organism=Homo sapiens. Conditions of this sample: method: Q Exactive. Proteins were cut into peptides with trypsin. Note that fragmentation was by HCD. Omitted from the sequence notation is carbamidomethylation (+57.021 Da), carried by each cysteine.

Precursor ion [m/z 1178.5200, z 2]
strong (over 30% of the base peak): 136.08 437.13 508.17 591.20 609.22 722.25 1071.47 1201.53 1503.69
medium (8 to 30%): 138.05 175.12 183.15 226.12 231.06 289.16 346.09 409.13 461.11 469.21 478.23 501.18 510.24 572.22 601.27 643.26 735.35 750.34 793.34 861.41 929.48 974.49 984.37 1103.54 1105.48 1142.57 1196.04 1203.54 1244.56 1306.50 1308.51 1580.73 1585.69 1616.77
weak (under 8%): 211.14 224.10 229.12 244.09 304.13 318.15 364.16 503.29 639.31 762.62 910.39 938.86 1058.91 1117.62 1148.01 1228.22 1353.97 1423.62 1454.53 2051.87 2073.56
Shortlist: {"(+43.01)-N(+0.98)DYATMLPDSTEIDQDTINR": "very high, 99%"}
Modified residues: carbamylation on the N-terminus and deamidation on N1 | Share of listed intensity explained: 50% | Bond coverage: 11 of 19 | Protein match: Collagen alpha-2(VI) chain (COL6A2, P12110) | Precursor neutral mass: 2355.025 Da | Order not shown by the fragments: N1-Y3, P8-T11, D14-D16, T17-I18
Peak assignments: 136.08: Y immonium; 175.12: y_1; 183.15: int LP-CO; 211.14: int LP; 229.12: int ID; 244.09: int DQ; 289.16: y_2; 304.13: int ATM; 409.13: a_3; 437.13: b_3; 503.29: y_4; 508.17: b_4; 591.20: b_5-H2O; 609.22: b_5; 722.25: b_6-H2O; 861.41: y_7; 974.49: y_8; 1103.54: y_9; 1503.69: y_13; 1616.77: y_14